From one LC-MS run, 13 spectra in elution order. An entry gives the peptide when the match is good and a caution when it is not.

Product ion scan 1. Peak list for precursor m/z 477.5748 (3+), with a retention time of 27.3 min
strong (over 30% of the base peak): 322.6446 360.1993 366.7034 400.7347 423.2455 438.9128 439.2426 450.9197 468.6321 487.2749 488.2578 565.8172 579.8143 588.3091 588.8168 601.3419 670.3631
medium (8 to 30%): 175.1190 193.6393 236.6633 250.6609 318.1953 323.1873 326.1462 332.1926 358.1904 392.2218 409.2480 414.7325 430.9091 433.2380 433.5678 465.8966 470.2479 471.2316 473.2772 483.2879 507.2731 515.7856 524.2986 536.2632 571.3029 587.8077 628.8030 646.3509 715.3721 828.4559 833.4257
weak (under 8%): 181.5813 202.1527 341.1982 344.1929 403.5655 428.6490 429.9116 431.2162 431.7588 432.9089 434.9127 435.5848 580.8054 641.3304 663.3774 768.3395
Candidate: (tmt)-RNYS(ph)LQGQR
P(correct): 99%
Modified residues: a TMT 6/10/11-plex tag on the N-terminus and phosphorylation on S4 | Precursor error: -0.3 ppm | Bond coverage: 7 of 8 | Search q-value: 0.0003 | Stretches of unproven order: G7-Q8
Peaks accounted for: 175.1190 = y1, 360.1993 = y3, 488.2578 = y4, 601.3419 = y5, 768.3395 = y6, 193.6393 = b1++, 250.6609 = b2++, 663.3774 = b3, 332.1926 = b3++, 536.2632 = b6++, 628.8030 = b8++, 470.2479 = y4-H2O, 471.2316 = y4-NH3, 670.3631 = y6-H3PO4, 833.4257 = y7-H3PO4, 483.2879 = b2-NH3, 646.3509 = b3-NH3, 323.1873 = b3-H2O++, 366.7034 = b4-H3PO4++, 423.2455 = b5-H3PO4++, 487.2749 = b6-H3PO4++, 515.7856 = b7-H3PO4++, 579.8143 = b8-H3PO4++

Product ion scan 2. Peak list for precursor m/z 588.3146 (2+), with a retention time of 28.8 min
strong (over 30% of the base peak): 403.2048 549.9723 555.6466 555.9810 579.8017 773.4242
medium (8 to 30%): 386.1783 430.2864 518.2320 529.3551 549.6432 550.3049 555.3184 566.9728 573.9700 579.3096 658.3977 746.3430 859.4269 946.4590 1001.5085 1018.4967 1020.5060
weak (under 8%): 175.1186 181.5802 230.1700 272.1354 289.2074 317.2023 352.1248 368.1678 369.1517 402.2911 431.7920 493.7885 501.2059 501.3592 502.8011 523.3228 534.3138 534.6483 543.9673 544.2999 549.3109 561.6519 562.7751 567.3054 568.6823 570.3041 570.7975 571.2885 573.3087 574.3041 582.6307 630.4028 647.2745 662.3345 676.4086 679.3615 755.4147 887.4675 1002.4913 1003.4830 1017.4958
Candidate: (tmt)-SLVEDNNR
P(correct): 99%
Modified residues: a TMT 6/10/11-plex tag on the N-terminus | Precursor error: +0.1 ppm | Bond coverage: 7 of 7 | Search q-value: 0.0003 | Stretches of unproven order: none
Peaks accounted for: 175.1186 = y1, 403.2048 = y3, 518.2320 = y4, 647.2745 = y5, 746.3430 = y6, 859.4269 = y7, 317.2023 = b1, 430.2864 = b2, 529.3551 = b3, 658.3977 = b4, 773.4242 = b5, 887.4675 = b6, 1001.5085 = b7, 272.1354 = y2-NH3, 386.1783 = y3-NH3, 501.2059 = y4-NH3, 755.4147 = b5-H2O, 289.2074 = a1, 402.2911 = a2, 501.3592 = a3, 630.4028 = a4, 579.3096 = prec-H2O++, 579.8017 = prec-NH3++, 230.1700 = whole tag

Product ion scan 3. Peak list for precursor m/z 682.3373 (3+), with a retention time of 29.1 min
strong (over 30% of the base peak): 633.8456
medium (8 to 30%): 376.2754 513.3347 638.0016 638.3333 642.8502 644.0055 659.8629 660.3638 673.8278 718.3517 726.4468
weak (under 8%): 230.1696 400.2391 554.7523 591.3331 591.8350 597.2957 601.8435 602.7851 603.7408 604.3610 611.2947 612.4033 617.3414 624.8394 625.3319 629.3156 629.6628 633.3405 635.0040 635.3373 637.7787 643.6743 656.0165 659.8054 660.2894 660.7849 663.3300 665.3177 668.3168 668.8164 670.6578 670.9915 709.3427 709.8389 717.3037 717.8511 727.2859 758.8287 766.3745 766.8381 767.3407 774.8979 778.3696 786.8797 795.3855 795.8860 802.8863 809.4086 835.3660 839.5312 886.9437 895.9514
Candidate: (tmt)-TS(ph)NDHNNNINVHK(tmt)
P(correct): 75%
Could also be: (tmt)-T(ph)SNDHNNNINVHK(tmt) [25%]
Positional isomers that this scan does not fully resolve.
Peaks accounted for, taking the likeliest candidate: 376.2754 = y1, 513.3347 = y2, 612.4033 = y3, 726.4468 = y4, 839.5312 = y5, 591.3331 = y8++, 659.8629 = y9++, 727.2859 = b4, 603.7408 = b8++, 660.2894 = b9++, 717.3037 = b10++, 766.8381 = b11++, 835.3660 = b12++, 400.2391 = b2-H3PO4, 629.3156 = b4-H3PO4, 766.3745 = b5-H3PO4, 554.7523 = b8-H3PO4++, 611.2947 = b9-H3PO4++, 668.3168 = b10-H3PO4++, 717.8511 = b11-H3PO4++, 230.1696 = whole tag, 591.8350 = y8++ 13C, 660.3638 = y9++ 13C, 660.7849 = b9++ 13C, 668.8164 = b10-H3PO4++ 13C, 718.3517 = b11-H3PO4++ 13C, 767.3407 = b11++ 13C

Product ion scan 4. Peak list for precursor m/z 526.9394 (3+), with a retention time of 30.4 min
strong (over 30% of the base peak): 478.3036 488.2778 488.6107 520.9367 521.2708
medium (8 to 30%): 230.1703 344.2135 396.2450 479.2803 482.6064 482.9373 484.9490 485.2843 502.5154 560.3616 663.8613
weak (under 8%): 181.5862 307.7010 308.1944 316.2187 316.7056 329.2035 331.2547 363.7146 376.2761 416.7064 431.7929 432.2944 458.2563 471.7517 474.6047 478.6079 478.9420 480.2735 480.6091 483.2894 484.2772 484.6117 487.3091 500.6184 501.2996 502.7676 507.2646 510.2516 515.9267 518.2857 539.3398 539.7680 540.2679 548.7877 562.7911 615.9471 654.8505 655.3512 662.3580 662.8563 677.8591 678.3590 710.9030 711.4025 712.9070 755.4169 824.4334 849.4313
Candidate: (tmt)-RDRS(ph)SEYK(tmt)
P(correct): 98%
Modified residues: a TMT 6/10/11-plex tag on the N-terminus, phosphorylation on S4 and a TMT 6/10/11-plex tag on K8 | Precursor error: -0.3 ppm | Bond coverage: 5 of 7 | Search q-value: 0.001 | Stretches of unproven order: R1-D2, S5-E6
Peaks accounted for: 376.2761 = y1, 539.3398 = y2, 755.4169 = y4, 501.2996 = b2, 329.2035 = b3++, 824.4334 = y5-H3PO4, 483.2894 = b2-H2O, 484.2772 = b2-NH3, 363.7146 = b4-H3PO4++, 471.7517 = b6-H3PO4++, 520.9367 = prec-H2O+++, 230.1703 = whole tag

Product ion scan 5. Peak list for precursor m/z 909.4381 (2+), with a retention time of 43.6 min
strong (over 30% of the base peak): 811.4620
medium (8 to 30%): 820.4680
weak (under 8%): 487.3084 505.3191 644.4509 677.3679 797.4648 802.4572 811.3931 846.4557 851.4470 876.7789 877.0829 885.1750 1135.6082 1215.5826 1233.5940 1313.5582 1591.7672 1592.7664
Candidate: (tmt)-GK(tmt)S(ph)YS(ph)GDEK(tmt)
P(correct): 80%
Could also be: (tmt)-GK(tmt)S(ph)Y(ph)SGDEK(tmt) [10%]; (tmt)-GK(tmt)SY(ph)S(ph)GDEK(tmt) [10%]
Positional isomers that this scan does not fully resolve.
Peaks accounted for, taking the likeliest candidate: 505.3191 = y2, 677.3679 = y4, 644.4509 = b2, 1313.5582 = b7, 487.3084 = y2-H2O, 1215.5826 = b7-H3PO4

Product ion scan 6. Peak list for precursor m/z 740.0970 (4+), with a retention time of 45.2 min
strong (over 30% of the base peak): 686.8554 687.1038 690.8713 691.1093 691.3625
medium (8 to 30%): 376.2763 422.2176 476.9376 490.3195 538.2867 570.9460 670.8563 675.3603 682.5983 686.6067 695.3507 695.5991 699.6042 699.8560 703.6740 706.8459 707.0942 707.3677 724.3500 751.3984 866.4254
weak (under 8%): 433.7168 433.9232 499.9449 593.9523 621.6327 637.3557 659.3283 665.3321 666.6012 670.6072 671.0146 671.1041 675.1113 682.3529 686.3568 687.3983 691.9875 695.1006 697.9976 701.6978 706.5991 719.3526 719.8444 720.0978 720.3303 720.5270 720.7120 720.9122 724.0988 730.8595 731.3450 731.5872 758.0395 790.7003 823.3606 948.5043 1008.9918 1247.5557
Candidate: (tmt)-NNRNDK(tmt)VES(ph)DS(ph)TIDNM(ox)NK(tmt)
P(correct): 55%
Could also be: (tmt)-NNRNDK(tmt)VES(ph)DST(ph)IDNM(ox)NK(tmt) [20%]; (tmt)-NNRNDK(tmt)VESDS(ph)T(ph)IDNM(ox)NK(tmt) [10%]
Positional isomers that this scan does not fully resolve.
Peaks accounted for, taking the likeliest candidate: 376.2763 = y1, 490.3195 = y2, 637.3557 = y3, 751.3984 = y4, 866.4254 = y5, 433.7168 = y5++, 1247.5557 = y8, 422.2176 = b5++, 433.9232 = b7+++, 476.9376 = b8+++, 570.9460 = b10+++, 823.3606 = b16+++, 687.3983 = y4-CH4SO, 1008.9918 = y13-H3PO4++, 724.0988 = prec-CH4SO++++, 724.3500 = prec-CH4SO++++ 13C

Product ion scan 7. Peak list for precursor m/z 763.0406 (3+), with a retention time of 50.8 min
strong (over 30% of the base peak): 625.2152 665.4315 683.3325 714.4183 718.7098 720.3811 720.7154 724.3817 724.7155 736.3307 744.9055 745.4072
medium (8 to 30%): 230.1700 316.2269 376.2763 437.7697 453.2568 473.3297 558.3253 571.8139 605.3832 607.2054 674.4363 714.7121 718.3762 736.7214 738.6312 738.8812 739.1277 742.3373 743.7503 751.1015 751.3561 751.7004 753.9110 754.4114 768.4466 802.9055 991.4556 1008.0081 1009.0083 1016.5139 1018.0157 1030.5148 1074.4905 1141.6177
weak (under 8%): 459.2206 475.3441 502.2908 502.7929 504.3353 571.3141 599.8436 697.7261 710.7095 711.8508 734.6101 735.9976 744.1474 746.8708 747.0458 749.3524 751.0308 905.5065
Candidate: (tmt)-SNHDSFISS(ph)ENERVK(tmt)
P(correct): 60%
Could also be: (tmt)-SNHDSFIS(ph)SENERVK(tmt) [30%]
Positional isomers that this scan does not fully resolve.
Peaks accounted for, taking the likeliest candidate: 376.2763 = y1, 475.3441 = y2, 316.2269 = y3++, 437.7697 = y5++, 502.2908 = y6++, 802.9055 = y11++, 683.3325 = b4, 459.2206 = b6++, 1030.5148 = b7, 753.9110 = y11-H3PO4++, 230.1700 = whole tag, 502.7929 = y6++ 13C, 754.4114 = y11-H3PO4++ 13C

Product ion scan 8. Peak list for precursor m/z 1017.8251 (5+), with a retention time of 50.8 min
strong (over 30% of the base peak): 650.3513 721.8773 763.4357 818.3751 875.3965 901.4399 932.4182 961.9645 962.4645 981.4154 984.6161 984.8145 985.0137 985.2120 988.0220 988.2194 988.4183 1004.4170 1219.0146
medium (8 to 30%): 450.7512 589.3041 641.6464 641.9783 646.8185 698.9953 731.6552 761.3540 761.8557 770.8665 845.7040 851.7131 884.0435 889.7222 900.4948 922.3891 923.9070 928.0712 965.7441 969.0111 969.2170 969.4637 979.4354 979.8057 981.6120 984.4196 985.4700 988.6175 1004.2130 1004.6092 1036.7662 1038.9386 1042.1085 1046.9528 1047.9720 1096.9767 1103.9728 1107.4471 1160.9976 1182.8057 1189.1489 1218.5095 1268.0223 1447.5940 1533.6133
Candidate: (tmt)-YHQQDK(tmt)S(ph)DHNNDGDNNNDDNNNDNNNNDDNYHLC(cam)NK(tmt)
P(correct): 98%
Modified residues: a TMT 6/10/11-plex tag on the N-terminus, a TMT 6/10/11-plex tag on K6, phosphorylation on S7, carbamidomethylation on C34 and a TMT 6/10/11-plex tag on K36 | Precursor error: +0.3 ppm | Bond coverage: 17 of 35 | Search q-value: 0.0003 | Stretches of unproven order: Y1-D5, K6-D8, H9-D14, N22-D23, N27-D28, N30-Y31, C34-K36
Peaks accounted for: 650.3513 = y3, 763.4357 = y4, 900.4948 = y5, 450.7512 = y5++, 589.3041 = y7++, 646.8185 = y8++, 761.3540 = y10++, 818.3751 = y11++, 875.3965 = y12++, 932.4182 = y13++, 1046.9528 = y15++, 1103.9728 = y16++, 1160.9976 = y17++, 1218.5095 = y18++, 901.4399 = b5, 770.8665 = b8++, 1096.9767 = b14++, 731.6552 = b14+++, 845.7040 = b17+++, 884.0435 = b18+++, 922.3891 = b19+++, 923.9070 = y13-NH3++, 981.4154 = y14-NH3++, 721.8773 = b8-H3PO4++, 761.8557 = b8-H2O++, 961.9645 = b12-H3PO4++, 962.4645 = b12-H3PO4++ 13C, 1219.0146 = y18++ 13C

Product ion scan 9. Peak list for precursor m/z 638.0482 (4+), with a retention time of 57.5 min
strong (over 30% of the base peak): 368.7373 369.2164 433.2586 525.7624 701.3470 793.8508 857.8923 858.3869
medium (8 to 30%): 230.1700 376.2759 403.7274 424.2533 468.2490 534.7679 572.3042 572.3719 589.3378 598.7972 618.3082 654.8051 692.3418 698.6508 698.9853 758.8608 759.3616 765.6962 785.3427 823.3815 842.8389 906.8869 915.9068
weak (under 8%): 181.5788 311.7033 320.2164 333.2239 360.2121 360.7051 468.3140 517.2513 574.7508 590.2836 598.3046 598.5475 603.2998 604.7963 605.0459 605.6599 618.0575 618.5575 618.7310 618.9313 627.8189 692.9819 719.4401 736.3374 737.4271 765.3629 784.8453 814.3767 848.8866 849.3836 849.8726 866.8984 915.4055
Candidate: (tmt)-RVHDS(ph)EDEEYDEFGRK(tmt)
P(correct): 99%
Modified residues: a TMT 6/10/11-plex tag on the N-terminus, phosphorylation on S5 and a TMT 6/10/11-plex tag on K16 | Precursor error: -0.0 ppm | Bond coverage: 9 of 15 | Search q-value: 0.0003 | Stretches of unproven order: R1-H3, Y10-D11, F13-R15
Peaks accounted for: 376.2759 = y1, 368.7373 = y4++, 433.2586 = y5++, 572.3042 = y7++, 701.3470 = y9++, 758.8608 = y10++, 823.3815 = y11++, 906.8869 = y12++, 311.7033 = b3++, 737.4271 = b4, 369.2164 = b4++, 574.7508 = b7++, 842.8389 = b11++, 572.3719 = y3-NH3, 719.4401 = y4-NH3, 424.2533 = y5-H2O++, 627.8189 = y8-H2O++, 692.3418 = y9-H2O++, 814.3767 = y11-H2O++, 857.8923 = y12-H3PO4++, 915.4055 = y13-H3PO4++, 468.3140 = b2-NH3, 360.2121 = b4-H2O++, 360.7051 = b4-NH3++, 403.7274 = b5-H3PO4++, 468.2490 = b6-H3PO4++, 525.7624 = b7-H3PO4++, 590.2836 = b8-H3PO4++, 654.8051 = b9-H3PO4++, 736.3374 = b10-H3PO4++, 793.8508 = b11-H3PO4++, 230.1700 = whole tag, 759.3616 = y10++ 13C, 858.3869 = y12-H3PO4++ 13C, 915.9068 = y13-H3PO4++ 13C

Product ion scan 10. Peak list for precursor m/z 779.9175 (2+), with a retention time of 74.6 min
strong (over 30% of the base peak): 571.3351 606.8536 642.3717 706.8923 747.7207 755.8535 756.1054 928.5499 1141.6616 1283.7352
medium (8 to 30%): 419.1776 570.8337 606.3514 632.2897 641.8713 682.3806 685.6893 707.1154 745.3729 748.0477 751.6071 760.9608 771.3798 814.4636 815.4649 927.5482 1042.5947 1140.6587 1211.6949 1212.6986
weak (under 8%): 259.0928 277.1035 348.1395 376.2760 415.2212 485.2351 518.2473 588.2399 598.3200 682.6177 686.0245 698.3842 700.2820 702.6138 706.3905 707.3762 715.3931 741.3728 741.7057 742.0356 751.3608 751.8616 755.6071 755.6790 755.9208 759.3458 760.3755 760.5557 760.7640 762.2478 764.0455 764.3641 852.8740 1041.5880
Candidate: (tmt)-TANQAVINVAAEE
P(correct): 90%
Modified residues: a TMT 6/10/11-plex tag on the N-terminus | Precursor error: +0.2 ppm | Bond coverage: 7 of 12 | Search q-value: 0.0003 | Stretches of unproven order: T1-A5
Peaks accounted for: 277.1035 = y2, 348.1395 = y3, 419.1776 = y4, 518.2473 = y5, 632.2897 = y6, 745.3729 = y7, 715.3931 = b5, 814.4636 = b6, 927.5482 = b7, 1041.5880 = b8, 1140.6587 = b9, 1211.6949 = b10, 259.0928 = y2-H2O, 815.4649 = b6 13C

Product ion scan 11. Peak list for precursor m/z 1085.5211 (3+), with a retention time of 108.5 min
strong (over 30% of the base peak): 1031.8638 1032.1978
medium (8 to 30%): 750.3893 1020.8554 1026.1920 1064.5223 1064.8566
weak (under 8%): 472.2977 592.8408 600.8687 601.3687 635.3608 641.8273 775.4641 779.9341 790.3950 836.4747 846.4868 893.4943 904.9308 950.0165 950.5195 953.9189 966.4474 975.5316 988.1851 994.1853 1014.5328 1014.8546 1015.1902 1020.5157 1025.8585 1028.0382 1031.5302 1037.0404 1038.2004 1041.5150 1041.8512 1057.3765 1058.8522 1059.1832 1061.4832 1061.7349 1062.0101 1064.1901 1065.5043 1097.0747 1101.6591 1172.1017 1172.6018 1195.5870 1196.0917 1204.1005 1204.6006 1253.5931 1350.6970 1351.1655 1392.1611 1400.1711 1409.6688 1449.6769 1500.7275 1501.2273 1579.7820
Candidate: (tmt)-ELYDM(ox)S(ph)YENNLNNEVLNVENRK(tmt)
P(correct): 90%
Modified residues: a TMT 6/10/11-plex tag on the N-terminus, oxidation on M5, phosphorylation on S6 and a TMT 6/10/11-plex tag on K22 | Precursor error: +1.4 ppm | Bond coverage: 8 of 21 | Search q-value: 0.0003 | Stretches of unproven order: E1-L2, M5-Y7, N9-E14, L16-V18, E19-K22
Peaks accounted for: 775.4641 = y4, 1101.6591 = y7, 600.8687 = y8++, 950.0165 = y14++, 1014.5328 = y15++, 472.2977 = b2, 635.3608 = b3, 750.3893 = b4, 1204.1005 = y18-H3PO4++, 966.4474 = b6-H3PO4, 1064.1901 = prec-CH4SO+++, 601.3687 = y8++ 13C, 950.5195 = y14++ 13C, 1204.6006 = y18-H3PO4++ 13C

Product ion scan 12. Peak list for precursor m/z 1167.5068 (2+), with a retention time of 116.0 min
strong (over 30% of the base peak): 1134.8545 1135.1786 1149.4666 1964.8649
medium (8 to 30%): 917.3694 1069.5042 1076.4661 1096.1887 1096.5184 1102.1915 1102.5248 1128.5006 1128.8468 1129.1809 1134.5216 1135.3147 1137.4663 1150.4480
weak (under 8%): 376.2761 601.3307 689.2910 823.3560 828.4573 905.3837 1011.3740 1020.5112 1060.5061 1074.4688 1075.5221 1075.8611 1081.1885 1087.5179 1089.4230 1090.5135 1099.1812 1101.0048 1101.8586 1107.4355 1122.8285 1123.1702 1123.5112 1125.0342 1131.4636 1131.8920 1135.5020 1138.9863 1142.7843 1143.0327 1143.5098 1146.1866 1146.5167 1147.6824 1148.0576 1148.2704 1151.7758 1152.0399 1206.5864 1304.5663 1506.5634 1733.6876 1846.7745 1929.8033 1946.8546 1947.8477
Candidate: (ac)-MDDNTANIIGS(ph)HDNILTDPR
P(correct): 90%
Modified residues: acetylation on the N-terminus and phosphorylation on S11 | Precursor error: -0.2 ppm | Bond coverage: 5 of 19 | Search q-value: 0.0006 | Stretches of unproven order: M1-I8, G10-D13, N14-I15, T17-R20
Peaks accounted for: 601.3307 = y5, 828.4573 = y7, 1304.5663 = y11, 917.3694 = b8, 1506.5634 = b13, 1733.6876 = b15, 1846.7745 = b16, 1206.5864 = y11-H3PO4, 1929.8033 = b17-H2O, 1964.8649 = b18-H3PO4

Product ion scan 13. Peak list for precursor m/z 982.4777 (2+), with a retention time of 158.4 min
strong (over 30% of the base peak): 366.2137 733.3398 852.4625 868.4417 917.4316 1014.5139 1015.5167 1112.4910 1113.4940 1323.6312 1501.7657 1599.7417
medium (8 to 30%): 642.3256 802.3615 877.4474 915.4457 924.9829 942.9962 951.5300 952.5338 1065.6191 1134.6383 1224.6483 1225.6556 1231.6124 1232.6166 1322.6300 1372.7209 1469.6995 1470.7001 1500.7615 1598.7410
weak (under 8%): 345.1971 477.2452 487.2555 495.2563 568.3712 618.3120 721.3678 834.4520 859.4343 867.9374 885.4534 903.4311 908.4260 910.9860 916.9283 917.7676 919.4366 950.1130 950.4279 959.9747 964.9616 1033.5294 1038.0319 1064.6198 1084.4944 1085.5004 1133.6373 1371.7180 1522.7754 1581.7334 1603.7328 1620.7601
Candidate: (tmt)-DC(cam)IDS(ph)IVPIFEPHI
P(correct): 99%
Modified residues: a TMT 6/10/11-plex tag on the N-terminus, carbamidomethylation on C2 and phosphorylation on S5 | Precursor error: +2.2 ppm | Bond coverage: 10 of 13 | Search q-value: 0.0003 | Stretches of unproven order: C2-I3, P8-I9, P12-H13
Peaks accounted for: 366.2137 = y3, 495.2563 = y4, 642.3256 = y5, 852.4625 = y7, 951.5300 = y8, 1064.6198 = y9, 1231.6124 = y10, 345.1971 = b1, 618.3120 = b3, 733.3398 = b4, 1112.4910 = b7, 1322.6300 = b9, 1469.6995 = b10, 1598.7410 = b11, 916.9283 = b13++, 477.2452 = y4-H2O, 834.4520 = y7-H2O, 1133.6373 = y10-H3PO4, 721.3678 = y12-H2O++, 802.3615 = b5-H3PO4, 915.4457 = b6-H3PO4, 1014.5139 = b7-H3PO4, 1224.6483 = b9-H3PO4, 1371.7180 = b10-H3PO4, 1500.7615 = b11-H3PO4, 867.9374 = b13-H3PO4++, 1084.4944 = a7, 487.2555 = internal PIFE, 952.5338 = y8 13C, 1015.5167 = b7-H3PO4 13C, 1085.5004 = a7 13C, 1113.4940 = b7 13C

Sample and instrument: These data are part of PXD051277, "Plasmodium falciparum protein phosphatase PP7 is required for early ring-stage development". Organism(s): Plasmodium falciparum 3D7. Experimental condition: strain: 3D7 DiCre PP7-HA:loxP; material: schizonts (saponin-lysed parasite pellet); medium: RPMI 1640 with Albumax II in human erythrocytes; extract: SMOAC phosphopeptide enrichment, basic reversed-phase fractionation; tmt channels: vehicle (DMSO) vs rapamycin-induced PP7 disruption, 5 each; fraction: fraction 4. The sample was digested using trypsin. Spectra were acquired by CID fragmentation; the instrument was Orbitrap Eclipse.